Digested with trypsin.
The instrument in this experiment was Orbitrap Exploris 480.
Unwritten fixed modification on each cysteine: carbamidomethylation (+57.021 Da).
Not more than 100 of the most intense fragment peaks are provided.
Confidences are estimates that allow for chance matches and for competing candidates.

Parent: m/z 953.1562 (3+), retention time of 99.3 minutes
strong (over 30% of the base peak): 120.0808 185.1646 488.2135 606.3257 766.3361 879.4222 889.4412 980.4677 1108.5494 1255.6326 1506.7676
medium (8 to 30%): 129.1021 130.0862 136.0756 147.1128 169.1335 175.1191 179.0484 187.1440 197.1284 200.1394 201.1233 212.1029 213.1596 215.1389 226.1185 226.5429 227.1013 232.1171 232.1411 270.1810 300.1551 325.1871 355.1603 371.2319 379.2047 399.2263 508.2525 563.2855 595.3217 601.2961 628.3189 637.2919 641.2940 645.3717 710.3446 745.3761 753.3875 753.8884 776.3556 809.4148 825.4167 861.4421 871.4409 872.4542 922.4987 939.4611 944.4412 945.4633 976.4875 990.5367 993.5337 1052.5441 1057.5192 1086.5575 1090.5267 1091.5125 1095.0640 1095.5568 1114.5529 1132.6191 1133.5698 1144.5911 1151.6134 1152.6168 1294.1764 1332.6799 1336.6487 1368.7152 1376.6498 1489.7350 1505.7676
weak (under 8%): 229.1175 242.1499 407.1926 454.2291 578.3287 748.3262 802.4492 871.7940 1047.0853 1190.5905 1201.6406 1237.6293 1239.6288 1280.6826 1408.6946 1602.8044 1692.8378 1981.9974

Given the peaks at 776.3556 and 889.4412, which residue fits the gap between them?
The spacing comes out at 113.0856. That corresponds to leucine or isoleucine (L/I), residue mass 113.0841.

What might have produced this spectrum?
1. EDVREFIPQFDLLFDAIVDRYEK [almost certain, 99%]

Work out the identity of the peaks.
b7 889.4412; y10 1255.6326; internal PQFD 488.2135; Imm-F 120.0808; y1-H2O 129.1021; b11 1376.6498; y8 993.5337; Imm-Y 136.0756; y6 809.4148; y11 1368.7152; y7 922.4987; y1 147.1128; a7 861.4421; b12 1489.7350; y14²⁺ 872.4542; b9 1114.5529; b6 776.3556; y4 595.3217; internal DAI 300.1551; b12²⁺ 745.3761; y10²⁺ 628.3189; b7-H2O 871.4409; a9 1086.5575; y5 710.3446; y1-NH3 130.0862; y16-NH3²⁺ 976.4875; internal PQFDL 601.2961; internal DAIV 399.2263; y10-H2O 1237.6293; y21³⁺ 871.7940; b13 1602.8044